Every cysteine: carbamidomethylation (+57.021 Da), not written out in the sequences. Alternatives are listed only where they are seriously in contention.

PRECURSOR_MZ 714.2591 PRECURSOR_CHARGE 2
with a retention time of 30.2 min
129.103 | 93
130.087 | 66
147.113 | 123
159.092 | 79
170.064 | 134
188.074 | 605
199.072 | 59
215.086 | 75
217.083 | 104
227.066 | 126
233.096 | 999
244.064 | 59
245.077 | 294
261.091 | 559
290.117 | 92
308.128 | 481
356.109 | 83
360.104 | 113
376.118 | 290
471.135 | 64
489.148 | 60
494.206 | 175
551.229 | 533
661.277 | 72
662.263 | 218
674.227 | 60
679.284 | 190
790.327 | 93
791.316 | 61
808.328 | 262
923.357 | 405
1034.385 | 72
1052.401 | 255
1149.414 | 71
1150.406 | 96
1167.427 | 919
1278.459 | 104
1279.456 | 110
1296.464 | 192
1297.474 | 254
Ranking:
- MEDEDEQ(deam)GWCK [secure]
Modifications: deamidation on Q7; Share of listed intensity explained: 72%; Neutral mass: 1426.504 Da; Stretches of unproven order: Q7-C10
Peak assignments: 129.103 [y1-18] | 130.087 [y1-17] | 147.113 [y1] | 159.092 [immonium W] | 217.083 [ED-28 internal] | 227.066 [ED-18 internal] | 233.096 [a2] | 245.077 [ED internal] | 261.091 [b2] | 290.117 [y2-17] | 360.104 [DED internal] | 376.118 [b3] | 489.148 [EDED internal] | 662.263 [y5-17] | 679.284 [y5] | 790.327 [y6-18] | 808.328 [y6] | 923.357 [y7] | 1034.385 [y8-18] | 1052.401 [y8] | 1149.414 [y9-18] | 1150.406 [y9-17] | 1167.427 [y9] | 1278.459 [y10-18] | 1279.456 [y10-18 M+1] | 1296.464 [y10] | 1297.474 [y10 M+1]

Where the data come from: Sample source (organism): Homo sapiens. The protein sample was treated with trypsin for digestion. Frag. method: HCD.